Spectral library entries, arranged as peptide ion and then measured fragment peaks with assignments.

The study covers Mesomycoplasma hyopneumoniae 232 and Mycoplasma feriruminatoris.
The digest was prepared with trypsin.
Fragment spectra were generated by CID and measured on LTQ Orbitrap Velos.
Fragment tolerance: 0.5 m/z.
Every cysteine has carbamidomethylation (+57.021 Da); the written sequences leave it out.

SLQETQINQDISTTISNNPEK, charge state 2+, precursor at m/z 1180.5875
373.26   6 "y3+"
487.31   8 "y4+"
523.24   4
524.26   4
540.98   5
601.39   4 "y5+"
654.45   4
669.41   6 "b6-H2O+"
671.40   4 "y6-NH3+"
682.40   4
687.46   8 "b6+"
688.40   48 "y6+"
689.37   9 "y6+ 13C"
782.49   17 "b7-H2O+"
783.57   9
800.50   18 "b7+"
801.49   23 "y7+"
802.58   4 "y7+ 13C"
812.67   5
852.61   6
896.63   5 "b8-H2O+"
897.64   5 "b8-NH3+"
902.54   32 "y8+"
903.59   11 "y8+ 13C"
914.72   6
942.62   4
1003.63   18 "y9+"
1004.57   9 "y9+ 13C"
1024.46   5
1025.65   5
1037.60   5
1042.60   6 "b9+"
1053.71   7
1054.65   9
1063.00   5
1071.81   9 "y19-H2O++"
1072.72   7
1073.64   5
1079.69   4
1080.60   7 "y19++"
1089.65   4
1090.62   100 "y10+"
1091.62   42 "y10+ 13C"
1122.72   6
1139.72   4 "b10-H2O+"
1140.64   4 "b10-NH3+"
1141.72   5
1145.42   4
1203.76   22 "y11+"
1204.77   9 "y11+ 13C"
1217.96   4
1252.68   6 "b11-H2O+"
1253.70   11 "b11-NH3+"
1254.78   6 "b11-NH3+ 13C"
1270.83   21 "b11+"
1271.86   11 "b11+ 13C"
1272.89   5
1318.70   36 "y12+"
1319.73   22 "y12+ 13C"
1340.71   5 "b12-NH3+"
1357.72   6 "b12+"
1358.80   5 "b12+ 13C"
1362.15   4
1428.97   6
1429.91   7
1430.92   6
1440.90   4 "b13-H2O+"
1441.79   6 "b13-NH3+"
1446.85   19 "y13+"
1447.80   8 "y13+ 13C"
1448.71   5
1458.83   8 "b13+"
1525.88   4
1542.84   4
1543.84   15 "y14-NH3+"
1544.92   5 "y14-NH3+ 13C"
1560.00   8 "b14+"
1560.93   84 "y14+"
1561.89   50 "y14+ 13C"
1562.95   8
1619.02   4
1636.96   8
1637.89   6
1639.08   5
1655.02   12 "b15-H2O+"
1656.00   8 "b15-H2O+ 13C"
1657.05   7
1658.01   4
1672.99   9 "b15+"
1673.97   43 "y15+"
1674.97   15 "y15+ 13C"
1675.95   4
1784.98   6 "y16-NH3+"
1802.11   8 "y16+"
1803.08   6 "y16+ 13C"
1875.09   8
1903.10   8 "y17+"
1904.17   7 "y17+ 13C"
1987.92   6 "b18+"
1989.12   8 "b18+ 13C"
Confidence: high

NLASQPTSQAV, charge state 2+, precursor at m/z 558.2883
189.13   2
200.05   3 "a2+"
216.16   1
228.17   6 "b2+"
258.12   1
287.18   2
299.10   10 "b3+"
300.08   2
317.20   1
322.23   1
368.18   1
386.17   5
387.19   1
397.87   2
403.31   1
404.24   3 "y4+"
414.18   2
425.24   2
444.21   1
446.34   2
451.16   1
455.29   5
456.44   1
459.17   1
462.17   1
464.23   3
466.19   3
466.97   1
479.26   2
481.57   2
482.41   2
485.28   4
486.32   1
490.88   6
496.26   21 "b5-H2O+"
497.24   6
499.75   28
503.31   1
505.12   1
514.22   46 "b5+"
515.27   2 "b5+ 13C"
517.46   1
522.65   3
526.48   2
584.38   4 "y6-H2O+"
585.37   2
602.31   100 "y6+"
603.39   7 "y6+ 13C"
618.77   1
657.40   3
658.47   2
695.39   1
700.26   3
712.33   8 "b7+"
713.32   1
714.35   1
715.15   1
730.41   5 "y7+"
771.37   3 "a8+"
794.46   3
799.42   3
817.38   5 "y8+"
870.30   1
888.53   2 "y9+"
909.54   2
910.52   2
927.43   9 "b9+"
928.45   1 "b9+ 13C"
969.48   1
998.42   9 "b10+"
999.55   1 "b10+ 13C"
Confidence: high

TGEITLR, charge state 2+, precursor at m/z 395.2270
130.07   2
131.13   4 "a2+"
157.11   1
158.18   1
159.03   18 "b2+"
175.09   11 "y1+"
185.15   3
187.10   5
197.14   2
215.19   2
227.21   2
243.16   3
252.11   1
260.12   3 "a3+"
270.11   5 "b3-H2O+"
271.15   1
288.18   40 "y2+ or b3+"
289.25   2
292.93   1
294.06   1
298.28   3
299.77   3
304.83   2
307.23   3
309.74   1
310.35   2
311.43   1
315.19   1
316.74   9
320.63   1
321.46   3
322.74   2
326.38   2
330.77   4
331.92   1
332.87   8
335.18   2
335.91   1
336.77   2
338.80   12
340.02   1
341.18   5
341.93   3
345.17   7
347.20   3
348.80   17
349.82   23
350.91   7
351.89   2
353.06   2
354.32   7
355.27   4
356.38   2
357.38   2
358.72   5
359.64   4
361.43   1
362.45   2
363.56   7
364.39   9
365.33   4
366.81   100
367.83   8
368.91   3
401.21   3 "b4+"
404.29   2
438.30   2
439.29   2
455.53   1
461.25   2
462.22   1
466.42   1
472.38   1
483.60   1
484.39   4
485.36   1
492.99   2
502.37   60 "y4+"
503.34   8 "y4+ 13C"
512.43   2
517.58   2
518.57   2
528.29   1
561.18   6
562.21   2
574.40   2
579.42   1
582.69   1
587.38   2
588.40   2
597.40   2 "b6-H2O+"
604.50   9
605.38   3
613.40   4 "y5-H2O+"
614.35   1
615.49   1
631.44   28 "y5+"
632.43   6 "y5+ 13C"
688.41   10 "y6+"
689.48   3 "y6+ 13C"
Confidence: high